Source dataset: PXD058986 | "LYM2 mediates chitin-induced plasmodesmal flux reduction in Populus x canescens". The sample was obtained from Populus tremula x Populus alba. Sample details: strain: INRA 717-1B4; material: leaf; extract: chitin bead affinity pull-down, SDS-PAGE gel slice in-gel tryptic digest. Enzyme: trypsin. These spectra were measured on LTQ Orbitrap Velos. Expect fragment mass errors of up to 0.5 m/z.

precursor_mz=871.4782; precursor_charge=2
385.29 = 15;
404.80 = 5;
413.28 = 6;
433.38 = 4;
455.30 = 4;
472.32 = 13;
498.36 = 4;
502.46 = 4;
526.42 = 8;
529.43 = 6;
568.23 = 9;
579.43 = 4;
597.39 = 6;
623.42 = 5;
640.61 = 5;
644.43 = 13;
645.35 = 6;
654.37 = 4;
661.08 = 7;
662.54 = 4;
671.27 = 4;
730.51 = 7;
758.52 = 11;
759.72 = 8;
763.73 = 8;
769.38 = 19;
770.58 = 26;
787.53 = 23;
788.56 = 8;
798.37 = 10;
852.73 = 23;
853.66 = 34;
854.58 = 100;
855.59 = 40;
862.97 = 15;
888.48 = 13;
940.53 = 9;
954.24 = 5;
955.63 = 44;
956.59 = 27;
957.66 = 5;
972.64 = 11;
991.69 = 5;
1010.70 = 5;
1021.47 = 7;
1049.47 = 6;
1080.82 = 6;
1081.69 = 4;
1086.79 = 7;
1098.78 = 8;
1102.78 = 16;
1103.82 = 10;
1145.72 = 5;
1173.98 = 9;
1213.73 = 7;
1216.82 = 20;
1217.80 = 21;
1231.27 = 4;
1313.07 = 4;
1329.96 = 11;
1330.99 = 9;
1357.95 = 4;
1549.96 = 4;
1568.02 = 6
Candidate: ALEVLNFTPLN(deam)GSPIR
Assignment confidence: 0.99
Not ruled out: nothing close
Modified residues: deamidation on N11
Formula: C79H128N20O24
Intensity explained: 64%
Cleavages seen: 10 of 15
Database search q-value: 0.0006
Precursor neutral mass: 1740.942 Da
Residues whose order the peaks leave open: A1-V4, P9-L10, P14-I15
Peak identities:
- y8, 854.58
- y9, 955.63
- y8 isotope, 855.59
- y9 isotope, 956.59
- b7-NH3, 770.58
- b7, 787.53
- y11, 1216.82
- b7-H2O, 769.38
- y10, 1102.78
- y3 or a4, 385.29
- y6, 644.43
- y4, 472.32
- b8, 888.48
- y12, 1329.96
- y10 isotope, 1103.82
- y12 isotope, 1330.99
- b10, 1098.78
- b5, 526.42
- b7 isotope, 788.56
- b11, 1213.73
- y5, 529.43
- b10-H2O, 1080.82
- y6 isotope, 645.35
- b15, 1568.02
- b4, 413.28
- b6, 640.61
- b6-NH3, 623.42
- b15-H2O, 1549.96
- a5, 498.36
- b13, 1357.95
- y4-NH3, 455.30